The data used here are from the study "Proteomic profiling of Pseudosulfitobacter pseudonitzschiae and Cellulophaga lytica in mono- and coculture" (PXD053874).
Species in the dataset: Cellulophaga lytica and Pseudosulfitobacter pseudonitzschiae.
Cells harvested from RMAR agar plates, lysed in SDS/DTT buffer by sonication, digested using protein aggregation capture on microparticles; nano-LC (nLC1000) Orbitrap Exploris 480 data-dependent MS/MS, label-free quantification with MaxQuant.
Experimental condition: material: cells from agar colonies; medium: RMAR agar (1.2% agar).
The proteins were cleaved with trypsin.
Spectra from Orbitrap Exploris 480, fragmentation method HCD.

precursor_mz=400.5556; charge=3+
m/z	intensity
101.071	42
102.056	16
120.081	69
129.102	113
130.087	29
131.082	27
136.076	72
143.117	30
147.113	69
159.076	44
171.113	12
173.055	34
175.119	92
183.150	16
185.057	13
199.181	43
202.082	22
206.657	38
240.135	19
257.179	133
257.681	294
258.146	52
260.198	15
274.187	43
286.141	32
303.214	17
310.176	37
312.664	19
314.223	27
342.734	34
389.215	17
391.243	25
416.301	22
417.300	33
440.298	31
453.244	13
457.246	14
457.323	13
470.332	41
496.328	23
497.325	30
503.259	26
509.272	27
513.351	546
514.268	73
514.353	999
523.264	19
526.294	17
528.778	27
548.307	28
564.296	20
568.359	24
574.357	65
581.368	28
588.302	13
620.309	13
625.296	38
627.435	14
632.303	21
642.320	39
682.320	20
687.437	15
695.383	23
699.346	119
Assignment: IRGLQENDVR
P(correct): 90%
PTMs: none | Chemical formula: C49H86N18O17 | Theoretical neutral mass: 1198.6418 Da | Matched intensity: 8% | Protein match: Nucleotide modification associated domain-containing protein (Celly_2321, F0RGF0) | Position in protein: 49-58 | Organism: Cellulophaga lytica | Precursor neutral mass: 1198.645 Da | Order not shown by the fragments: I1-L4
Matched peaks:
mz,ion
175.119,y(1)
274.187,y(2)
101.071,immonium Q
440.298,b(4)
503.259,y(4)
568.359,b(5)
632.303,y(5)
389.215,y(3)
102.056,immonium E